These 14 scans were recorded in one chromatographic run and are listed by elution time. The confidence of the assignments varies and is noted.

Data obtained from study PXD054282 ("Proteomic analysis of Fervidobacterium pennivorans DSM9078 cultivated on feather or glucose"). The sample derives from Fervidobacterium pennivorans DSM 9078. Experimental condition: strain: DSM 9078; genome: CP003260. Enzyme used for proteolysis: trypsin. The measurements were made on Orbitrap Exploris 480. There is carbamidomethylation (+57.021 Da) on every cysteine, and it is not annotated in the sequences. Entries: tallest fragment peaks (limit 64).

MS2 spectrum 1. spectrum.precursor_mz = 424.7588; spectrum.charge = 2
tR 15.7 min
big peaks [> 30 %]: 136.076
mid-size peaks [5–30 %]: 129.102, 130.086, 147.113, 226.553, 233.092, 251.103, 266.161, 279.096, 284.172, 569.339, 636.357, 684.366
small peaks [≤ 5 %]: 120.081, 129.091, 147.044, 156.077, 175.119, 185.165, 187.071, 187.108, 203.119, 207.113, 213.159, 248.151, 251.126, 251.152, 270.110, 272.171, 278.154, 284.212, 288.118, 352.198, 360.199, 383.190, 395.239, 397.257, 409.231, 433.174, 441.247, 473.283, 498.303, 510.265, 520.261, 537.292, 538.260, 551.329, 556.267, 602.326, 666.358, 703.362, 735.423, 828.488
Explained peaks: y(1) (175.12), y(2) (272.17), y(3) (409.23), y(4) (537.29), y(5) (636.36), y(6) (735.42), b(2) (213.16), y(4)-NH3 (520.26), a(2) (185.17)
Possible sequences: {"IVVQHPR": "probable"}
Modifications: none
Cleavage: one end was not made by the enzyme

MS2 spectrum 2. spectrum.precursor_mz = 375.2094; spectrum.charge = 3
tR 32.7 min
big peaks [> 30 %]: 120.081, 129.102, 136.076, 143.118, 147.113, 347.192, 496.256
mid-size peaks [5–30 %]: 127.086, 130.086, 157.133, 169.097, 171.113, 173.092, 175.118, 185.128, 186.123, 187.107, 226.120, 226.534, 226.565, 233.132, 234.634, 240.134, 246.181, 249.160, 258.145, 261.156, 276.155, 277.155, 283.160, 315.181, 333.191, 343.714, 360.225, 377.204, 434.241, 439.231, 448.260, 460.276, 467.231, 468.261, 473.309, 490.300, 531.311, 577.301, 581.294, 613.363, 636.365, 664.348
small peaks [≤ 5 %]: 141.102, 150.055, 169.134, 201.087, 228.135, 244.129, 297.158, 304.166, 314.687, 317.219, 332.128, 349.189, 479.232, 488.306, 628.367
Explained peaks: y(1) (147.11), y(2) (276.16), y(3) (347.19), y(4) (460.28), y(5) (531.31), y(6) (628.37), y(6)^2+ (314.69), b(2) (186.12), b(3) (333.19), b(4) (496.26), b(5)^2+ (297.16), b(6) (664.35), y(1)-H2O (129.10), y(1)-NH3 (130.09), y(2)-H2O (258.15), b(2)-NH3 (169.10), b(3)-H2O (315.18), b(4)-NH3 (479.23), a(4) (468.26), int(AL-CO) (157.13), int(AE-CO) (173.09), int(AL) (185.13), int(AE) (201.09), int(KFY) (439.23), imm(F) (120.08), imm(Y) (136.08)
Possible sequences: {"GKFYPALAEK": "confident"}
Modifications: none
Cleavage: one end was not made by the enzyme

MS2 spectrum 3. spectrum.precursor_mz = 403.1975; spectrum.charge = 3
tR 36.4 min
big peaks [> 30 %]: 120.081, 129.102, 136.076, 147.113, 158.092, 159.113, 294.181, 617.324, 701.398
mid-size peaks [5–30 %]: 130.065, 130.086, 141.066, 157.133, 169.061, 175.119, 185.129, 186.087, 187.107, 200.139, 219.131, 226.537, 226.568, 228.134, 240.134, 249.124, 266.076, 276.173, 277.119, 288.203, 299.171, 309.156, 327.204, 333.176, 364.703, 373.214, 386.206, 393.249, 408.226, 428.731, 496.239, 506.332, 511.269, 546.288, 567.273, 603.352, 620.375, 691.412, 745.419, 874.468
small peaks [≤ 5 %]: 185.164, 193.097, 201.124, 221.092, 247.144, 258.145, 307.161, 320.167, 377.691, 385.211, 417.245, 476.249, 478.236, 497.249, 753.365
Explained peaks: y(1) (147.11), y(3) (333.18), y(4) (496.24), y(5) (567.27), y(6) (753.37), y(1)-H2O (129.10), y(1)-NH3 (130.09), y(2)-H2O (258.15), y(4)-H2O (478.24), imm(Y) (136.08)
Possible sequences: {"YKYWAYGEK": "probable"}
Modifications: none
Cleavage: one end was not made by the enzyme

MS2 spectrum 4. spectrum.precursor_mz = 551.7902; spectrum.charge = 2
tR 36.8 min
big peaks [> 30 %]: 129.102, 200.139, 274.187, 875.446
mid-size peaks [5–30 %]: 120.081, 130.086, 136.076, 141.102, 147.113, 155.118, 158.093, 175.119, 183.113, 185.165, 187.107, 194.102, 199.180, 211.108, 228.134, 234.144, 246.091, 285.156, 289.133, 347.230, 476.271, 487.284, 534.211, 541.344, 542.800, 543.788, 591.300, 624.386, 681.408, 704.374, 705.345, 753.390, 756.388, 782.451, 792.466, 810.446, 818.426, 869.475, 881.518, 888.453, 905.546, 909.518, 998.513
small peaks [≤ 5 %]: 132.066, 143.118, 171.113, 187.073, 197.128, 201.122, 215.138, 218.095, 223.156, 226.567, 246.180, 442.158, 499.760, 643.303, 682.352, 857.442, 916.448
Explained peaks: y(1) (147.11), y(2) (246.18), y(3) (347.23), y(4) (476.27), y(5) (591.30), y(6) (705.35), y(7) (818.43), y(8) (875.45), b(2) (228.13), b(3) (285.16), y(1)-H2O (129.10), y(1)-NH3 (130.09), y(8)-H2O (857.44), b(2)-NH3 (211.11), a(2) (200.14)
Possible sequences: {"NLGLNDETVK": "confident"}
Modifications: none
Cleavage: one end was not made by the enzyme

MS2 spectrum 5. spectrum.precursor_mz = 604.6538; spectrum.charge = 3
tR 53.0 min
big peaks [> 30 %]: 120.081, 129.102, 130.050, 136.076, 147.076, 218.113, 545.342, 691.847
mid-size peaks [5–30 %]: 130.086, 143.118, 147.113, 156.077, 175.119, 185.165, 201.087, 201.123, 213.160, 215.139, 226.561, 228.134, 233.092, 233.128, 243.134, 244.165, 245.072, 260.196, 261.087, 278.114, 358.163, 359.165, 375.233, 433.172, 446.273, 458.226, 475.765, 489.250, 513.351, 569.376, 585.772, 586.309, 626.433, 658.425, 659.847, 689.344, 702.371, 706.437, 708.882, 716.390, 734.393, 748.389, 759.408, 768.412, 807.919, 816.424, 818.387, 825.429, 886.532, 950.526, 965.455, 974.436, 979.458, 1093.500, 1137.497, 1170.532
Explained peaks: y(1) (147.08), y(2) (218.11), b(2) (213.16), b(5) (569.38), b(6) (706.44), b(8) (950.53), b(8)^2+ (475.77), b(12)^2+ (691.85), b(13)^2+ (748.39), y(1)-NH3 (130.05), y(2)-NH3 (201.09), a(2) (185.17), int(IS) (201.12), int(PYGD) (433.17), imm(Y) (136.08)
Possible sequences: {"VISIRHPM(ox)PYGDLVAQ": "confident"}
Modifications: oxidation on M8
Cleavage: one end was not made by the enzyme

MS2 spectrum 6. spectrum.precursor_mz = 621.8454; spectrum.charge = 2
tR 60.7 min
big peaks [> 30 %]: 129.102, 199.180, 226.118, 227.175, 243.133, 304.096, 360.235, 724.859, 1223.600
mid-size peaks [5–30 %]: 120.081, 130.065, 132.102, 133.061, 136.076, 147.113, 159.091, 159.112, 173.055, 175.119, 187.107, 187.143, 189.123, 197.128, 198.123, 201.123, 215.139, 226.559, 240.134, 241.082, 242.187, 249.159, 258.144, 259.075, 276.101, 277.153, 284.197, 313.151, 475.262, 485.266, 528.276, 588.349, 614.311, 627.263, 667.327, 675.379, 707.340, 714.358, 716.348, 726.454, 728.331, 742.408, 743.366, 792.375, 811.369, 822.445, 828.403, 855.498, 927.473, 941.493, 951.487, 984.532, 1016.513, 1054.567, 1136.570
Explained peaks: no assignments
Possible sequences: not identified

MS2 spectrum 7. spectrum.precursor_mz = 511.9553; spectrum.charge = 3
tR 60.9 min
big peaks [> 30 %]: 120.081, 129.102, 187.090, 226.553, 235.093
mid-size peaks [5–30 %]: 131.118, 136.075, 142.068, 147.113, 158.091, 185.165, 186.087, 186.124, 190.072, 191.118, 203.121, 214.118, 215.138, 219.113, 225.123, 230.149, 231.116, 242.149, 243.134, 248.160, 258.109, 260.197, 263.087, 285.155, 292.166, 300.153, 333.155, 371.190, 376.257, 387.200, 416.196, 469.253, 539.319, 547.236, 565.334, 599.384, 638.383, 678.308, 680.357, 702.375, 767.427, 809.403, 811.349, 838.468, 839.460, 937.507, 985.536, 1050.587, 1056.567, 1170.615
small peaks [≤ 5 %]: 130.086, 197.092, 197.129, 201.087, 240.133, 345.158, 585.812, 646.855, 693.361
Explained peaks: y(2) (260.20), y(5) (565.33), y(6) (680.36), y(7) (809.40), y(8) (937.51), y(8)^2+ (469.25), y(9) (1050.59), y(11)^2+ (646.86), b(2) (242.15), b(3) (371.19), y(12)-NH3^2+ (702.38), b(2)-NH3 (225.12), b(12)-NH3^2+ (693.36), prec^2+ (767.43), imm(F) (120.08)
Possible sequences: {"IQELIKEN(deam)GFTKI": "confident"}
Modifications: deamidation on N8

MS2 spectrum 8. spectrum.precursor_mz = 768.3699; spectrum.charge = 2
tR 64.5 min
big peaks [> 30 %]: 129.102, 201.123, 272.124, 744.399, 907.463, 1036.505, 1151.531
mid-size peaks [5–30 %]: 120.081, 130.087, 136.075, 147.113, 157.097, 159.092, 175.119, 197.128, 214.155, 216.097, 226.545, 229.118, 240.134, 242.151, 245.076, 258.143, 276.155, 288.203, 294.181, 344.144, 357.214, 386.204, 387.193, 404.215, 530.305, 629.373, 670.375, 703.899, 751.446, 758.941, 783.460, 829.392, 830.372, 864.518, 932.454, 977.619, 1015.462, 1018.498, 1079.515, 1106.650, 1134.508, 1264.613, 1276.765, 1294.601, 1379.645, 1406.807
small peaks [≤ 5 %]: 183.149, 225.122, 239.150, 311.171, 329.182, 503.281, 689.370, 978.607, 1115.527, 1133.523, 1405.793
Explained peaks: y(1) (175.12), y(2) (288.20), y(4) (530.31), y(5) (629.37), y(6) (744.40), y(7) (907.46), y(8) (1036.51), y(9) (1151.53), y(10) (1264.61), y(11) (1379.65), b(2) (157.10), b(3) (272.12), y(8)-H2O (1018.50), y(9)-H2O (1133.52), y(9)-NH3 (1134.51), a(2) (129.10), int(DI-CO) (201.12), int(QL-CO) (214.16), int(DI) (229.12), int(QL) (242.15), int(DE) (245.08), int(DID) (344.14), imm(Y) (136.08)
Possible sequences: {"GVDIDEYDVNQLR": "confident"}
Modifications: none
Cleavage: one end was not made by the enzyme

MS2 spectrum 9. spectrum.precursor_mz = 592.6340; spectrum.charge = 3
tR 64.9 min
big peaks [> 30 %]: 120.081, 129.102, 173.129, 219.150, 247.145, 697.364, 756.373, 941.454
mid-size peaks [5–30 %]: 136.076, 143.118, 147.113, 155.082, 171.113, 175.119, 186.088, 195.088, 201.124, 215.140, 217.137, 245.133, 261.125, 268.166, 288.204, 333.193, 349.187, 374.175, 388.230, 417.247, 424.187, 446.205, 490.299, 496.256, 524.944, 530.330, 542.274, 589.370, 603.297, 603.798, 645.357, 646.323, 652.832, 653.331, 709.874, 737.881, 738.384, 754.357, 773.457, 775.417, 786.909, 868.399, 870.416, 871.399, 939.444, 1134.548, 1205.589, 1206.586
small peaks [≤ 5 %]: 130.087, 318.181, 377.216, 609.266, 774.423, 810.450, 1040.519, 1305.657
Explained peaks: y(1) (175.12), y(3) (417.25), y(4) (530.33), y(5) (645.36), y(6) (773.46), y(9) (1134.55), y(11)^2+ (652.83), b(2) (195.09), b(5) (542.27), b(7) (756.37), b(8) (871.40), imm(Y) (136.08), y(11)^2+ isotope (653.33)
Possible sequences: {"HGIYAVDDMKDLIER via the M+1 peak": "probable"}
Modifications: none

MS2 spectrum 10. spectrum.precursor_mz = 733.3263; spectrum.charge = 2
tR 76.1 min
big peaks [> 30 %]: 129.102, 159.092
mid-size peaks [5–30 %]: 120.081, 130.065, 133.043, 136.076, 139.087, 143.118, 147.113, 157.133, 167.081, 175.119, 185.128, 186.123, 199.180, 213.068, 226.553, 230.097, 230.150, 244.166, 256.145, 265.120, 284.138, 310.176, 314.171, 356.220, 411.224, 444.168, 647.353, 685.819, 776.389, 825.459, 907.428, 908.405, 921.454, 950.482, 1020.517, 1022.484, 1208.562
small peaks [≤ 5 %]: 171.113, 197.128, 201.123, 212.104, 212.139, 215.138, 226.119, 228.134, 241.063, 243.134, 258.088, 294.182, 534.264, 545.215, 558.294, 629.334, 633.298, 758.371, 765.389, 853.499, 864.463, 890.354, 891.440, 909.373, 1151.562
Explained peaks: y(2) (310.18), y(3) (411.22), y(4) (558.29), y(5) (629.33), y(6) (758.37), y(8) (1022.48), y(9) (1208.56), b(2) (258.09), b(3) (444.17), b(4) (545.22), b(7)-H2O (890.35), a(1) (133.04), a(2) (230.10), imm(F) (120.08), imm(Y) (136.08), imm(W) (159.09)
Possible sequences: {"CPWTYEAFTKY": "confident"}
Modifications: only the fixed ones
Cleavage: one end was not made by the enzyme

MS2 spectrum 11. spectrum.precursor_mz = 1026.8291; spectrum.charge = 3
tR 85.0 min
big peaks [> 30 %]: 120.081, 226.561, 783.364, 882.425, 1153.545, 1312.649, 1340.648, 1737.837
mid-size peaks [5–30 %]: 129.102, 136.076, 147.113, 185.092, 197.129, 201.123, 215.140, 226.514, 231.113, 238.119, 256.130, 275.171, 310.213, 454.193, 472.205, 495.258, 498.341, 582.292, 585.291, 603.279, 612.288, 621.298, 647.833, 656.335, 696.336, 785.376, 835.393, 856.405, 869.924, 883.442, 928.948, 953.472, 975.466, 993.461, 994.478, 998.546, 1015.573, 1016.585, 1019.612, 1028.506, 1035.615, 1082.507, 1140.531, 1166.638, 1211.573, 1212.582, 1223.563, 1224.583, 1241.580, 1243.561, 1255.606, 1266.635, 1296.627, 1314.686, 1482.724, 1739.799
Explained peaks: y(1) (147.11), y(2) (275.17), y(4) (495.26), y(5) (582.29), y(6) (696.34), y(7) (783.36), y(8) (882.43), y(9) (953.47), y(10) (1082.51), y(11) (1153.55), y(12) (1266.64), y(14) (1482.72), y(17) (1737.84), b(7) (835.39), b(9) (993.46), b(10) (1140.53), b(11) (1241.58), b(11)^2+ (621.30), b(12) (1340.65), y(1)-H2O (129.10), b(2)-H2O (231.11), b(9)-H2O (975.47), b(11)-H2O (1223.56), b(11)-H2O^2+ (612.29), a(12) (1312.65), int(PS) (185.09), int(VP) (197.13), int(TV) (201.12), int(PSA-H2O) (238.12), int(PSA) (256.13), int(PSASE) (472.21), int(PSASEI) (585.29), imm(F) (120.08), imm(Y) (136.08)
Possible sequences: {"FTEREATGTFTVPSASEIAEAVSNSGYQK via the M+1 peak": "confident"}
Modifications: none

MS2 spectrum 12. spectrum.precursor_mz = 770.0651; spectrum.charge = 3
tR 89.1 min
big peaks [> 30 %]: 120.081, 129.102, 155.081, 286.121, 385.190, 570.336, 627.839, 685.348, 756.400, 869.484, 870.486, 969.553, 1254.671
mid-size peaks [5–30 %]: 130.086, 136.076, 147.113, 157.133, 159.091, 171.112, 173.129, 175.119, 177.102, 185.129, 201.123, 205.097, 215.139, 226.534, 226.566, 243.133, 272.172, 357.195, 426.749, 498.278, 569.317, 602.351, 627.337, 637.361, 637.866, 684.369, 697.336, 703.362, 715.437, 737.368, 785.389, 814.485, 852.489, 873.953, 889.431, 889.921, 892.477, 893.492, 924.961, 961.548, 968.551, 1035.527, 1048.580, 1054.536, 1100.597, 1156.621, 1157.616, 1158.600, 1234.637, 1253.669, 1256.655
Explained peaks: y(1) (147.11), y(6) (602.35), y(7) (715.44), y(8) (852.49), y(8)^2+ (426.75), y(16)^2+ (873.95), y(19)^2+ (1054.54), y(19)^3+ (703.36), b(2) (201.12), y(1)-H2O (129.10), y(1)-NH3 (130.09), a(2) (173.13), imm(Y) (136.08)
Possible sequences: {"VTPYTHEDLDTAIHIAEAALK": "probable"}
Modifications: none
Cleavage: one end was not made by the enzyme

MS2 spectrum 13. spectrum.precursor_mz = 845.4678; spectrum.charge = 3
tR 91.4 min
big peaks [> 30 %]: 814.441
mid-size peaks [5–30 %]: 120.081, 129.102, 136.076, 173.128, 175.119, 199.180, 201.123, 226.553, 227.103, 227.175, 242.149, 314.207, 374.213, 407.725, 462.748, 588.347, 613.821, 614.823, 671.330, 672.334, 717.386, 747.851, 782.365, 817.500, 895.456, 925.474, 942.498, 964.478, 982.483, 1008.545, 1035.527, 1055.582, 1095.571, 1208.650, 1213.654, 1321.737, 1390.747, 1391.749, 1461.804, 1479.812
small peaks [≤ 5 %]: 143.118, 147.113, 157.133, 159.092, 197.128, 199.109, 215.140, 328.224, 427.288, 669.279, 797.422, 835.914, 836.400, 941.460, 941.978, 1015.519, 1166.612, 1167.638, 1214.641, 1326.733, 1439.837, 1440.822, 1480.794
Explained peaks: y(1) (175.12), y(3) (374.21), y(5) (588.35), y(6) (717.39), y(7) (814.44), y(7)^2+ (407.73), y(8) (942.50), y(9) (1055.58), y(11) (1213.65), y(12) (1326.73), y(21)^2+ (1167.64), b(2) (201.12), b(3) (314.21), b(4) (427.29), b(9) (982.48), b(10) (1095.57), b(11) (1208.65), b(12) (1321.74), b(14) (1479.81), y(7)-NH3 (797.42), y(8)-NH3 (925.47), y(8)-H2O^2+ (462.75), b(9)-H2O (964.48), b(13)-H2O (1390.75), b(13)-NH3 (1391.75), b(14)-H2O (1461.80), a(2) (173.13), int(IT-H2O) (197.13), int(PE-CO) (199.11), int(IL-CO) (199.18), int(IT) (215.14), int(PE) (227.10), int(IL) (227.18), int(IQ) (242.15), int(LIT) (328.22)
Possible sequences: {"SILITDSN(deam)HIILSAIQPETIAQR": "probable"}
Modifications: deamidation on N8

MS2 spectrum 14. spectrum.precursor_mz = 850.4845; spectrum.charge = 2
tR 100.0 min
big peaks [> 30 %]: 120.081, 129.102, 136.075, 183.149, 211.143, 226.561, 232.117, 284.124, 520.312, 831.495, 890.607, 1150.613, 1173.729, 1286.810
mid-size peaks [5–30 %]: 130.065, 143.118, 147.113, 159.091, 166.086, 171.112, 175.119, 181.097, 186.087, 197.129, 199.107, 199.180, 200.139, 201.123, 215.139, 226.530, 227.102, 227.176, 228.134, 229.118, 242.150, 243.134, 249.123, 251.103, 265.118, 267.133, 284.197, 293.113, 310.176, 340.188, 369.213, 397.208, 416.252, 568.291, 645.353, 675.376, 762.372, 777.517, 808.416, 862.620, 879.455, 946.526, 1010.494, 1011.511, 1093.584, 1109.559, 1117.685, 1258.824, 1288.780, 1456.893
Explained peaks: y(1) (166.09), y(2) (267.13), b(3) (242.15), y(2)-H2O (249.12), imm(F) (120.08)
Possible sequences: {"AGLPIELGTVLALGQTF": "unlikely"}